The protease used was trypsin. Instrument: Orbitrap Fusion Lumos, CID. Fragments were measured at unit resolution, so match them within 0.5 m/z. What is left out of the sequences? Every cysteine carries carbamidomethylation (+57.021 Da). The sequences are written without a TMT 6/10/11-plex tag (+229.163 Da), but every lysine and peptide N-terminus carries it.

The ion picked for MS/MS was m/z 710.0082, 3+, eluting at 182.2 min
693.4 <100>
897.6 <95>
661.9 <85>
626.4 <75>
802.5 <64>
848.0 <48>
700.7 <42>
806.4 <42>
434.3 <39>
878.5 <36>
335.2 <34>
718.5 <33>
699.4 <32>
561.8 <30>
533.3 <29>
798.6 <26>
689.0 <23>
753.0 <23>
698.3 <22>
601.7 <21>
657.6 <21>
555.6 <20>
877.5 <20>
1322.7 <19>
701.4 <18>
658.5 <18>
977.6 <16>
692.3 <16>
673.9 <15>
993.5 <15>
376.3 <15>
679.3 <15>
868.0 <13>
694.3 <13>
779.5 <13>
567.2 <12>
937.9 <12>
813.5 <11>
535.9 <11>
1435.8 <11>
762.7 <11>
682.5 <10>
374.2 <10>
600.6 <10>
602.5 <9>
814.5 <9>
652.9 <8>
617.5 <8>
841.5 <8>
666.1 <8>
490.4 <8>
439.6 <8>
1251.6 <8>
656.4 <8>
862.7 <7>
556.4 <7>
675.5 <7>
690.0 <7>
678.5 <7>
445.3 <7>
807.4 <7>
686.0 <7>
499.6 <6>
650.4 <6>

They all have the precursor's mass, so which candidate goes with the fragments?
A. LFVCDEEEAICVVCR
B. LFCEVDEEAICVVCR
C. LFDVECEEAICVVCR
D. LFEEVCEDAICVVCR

Option: B; peptide: LFCEVDEEAICVVCR. Match counts for b and y ions: 13 for A, 16 for B, 13 for C and 11 for D.

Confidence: secure, 99%
Explained peaks:
y_2+	335.2
y_3+	434.3
b_2+	490.4
y_4+	533.3
b_7++	561.8
b_8-H2O++ or y_10-NH3++	617.5
b_3+	650.4
b_9-H2O++	652.9
b_9++	661.9
y_5+	693.4
y_5+ isotope	694.3
b_10++	718.5
b_4+	779.5
b_11++	798.6
y_6+	806.4
y_6+ isotope	807.4
b_12++	848.0
y_7+	877.5
b_5+	878.5
b_13++	897.6
b_14++	977.6
b_6+	993.5
b_8+	1251.6
b_9+	1322.7
b_10+	1435.8